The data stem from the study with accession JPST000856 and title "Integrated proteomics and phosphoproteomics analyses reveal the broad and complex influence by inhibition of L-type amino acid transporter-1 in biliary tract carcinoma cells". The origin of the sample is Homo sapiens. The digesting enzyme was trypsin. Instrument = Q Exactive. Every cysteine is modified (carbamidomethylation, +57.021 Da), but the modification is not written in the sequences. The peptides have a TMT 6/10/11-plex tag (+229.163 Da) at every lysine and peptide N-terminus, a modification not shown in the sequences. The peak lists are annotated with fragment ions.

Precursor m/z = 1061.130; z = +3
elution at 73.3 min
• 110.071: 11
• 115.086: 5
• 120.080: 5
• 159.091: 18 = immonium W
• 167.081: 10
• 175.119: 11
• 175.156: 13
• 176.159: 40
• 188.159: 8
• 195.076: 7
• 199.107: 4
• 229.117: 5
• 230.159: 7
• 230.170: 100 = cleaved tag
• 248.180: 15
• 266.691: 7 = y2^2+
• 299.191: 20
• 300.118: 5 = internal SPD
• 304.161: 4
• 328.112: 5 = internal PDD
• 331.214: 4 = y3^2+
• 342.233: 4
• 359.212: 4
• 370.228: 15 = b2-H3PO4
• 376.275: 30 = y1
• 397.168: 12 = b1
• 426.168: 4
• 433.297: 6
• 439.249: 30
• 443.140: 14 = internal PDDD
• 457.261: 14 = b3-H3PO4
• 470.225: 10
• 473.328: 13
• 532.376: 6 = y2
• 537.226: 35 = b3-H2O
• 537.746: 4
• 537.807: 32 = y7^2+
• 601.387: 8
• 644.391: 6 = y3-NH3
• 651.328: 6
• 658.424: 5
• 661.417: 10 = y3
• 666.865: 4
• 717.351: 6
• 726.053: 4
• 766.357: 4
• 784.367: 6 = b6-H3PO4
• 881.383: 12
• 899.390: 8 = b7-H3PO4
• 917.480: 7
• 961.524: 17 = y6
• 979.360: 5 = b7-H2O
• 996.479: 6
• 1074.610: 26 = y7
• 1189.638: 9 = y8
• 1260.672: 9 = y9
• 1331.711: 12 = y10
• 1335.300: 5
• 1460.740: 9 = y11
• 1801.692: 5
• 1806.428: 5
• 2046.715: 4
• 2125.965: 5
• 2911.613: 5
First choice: S[Phospho]ASPDDDLGS[Phospho]SNWEAADLGNEERK
P(correct): 0.40
Lower-ranked matches: S[Phospho]ASPDDDLGSS[Phospho]NWEAADLGNEERK (prob. 0.40); S[Phospho]AS[Phospho]PDDDLGSSNWEAADLGNEERK (prob. 0.20)
The fragments leave the site open.
Protein's organism: Homo sapiens | Precursor neutral mass: 3180.368 Da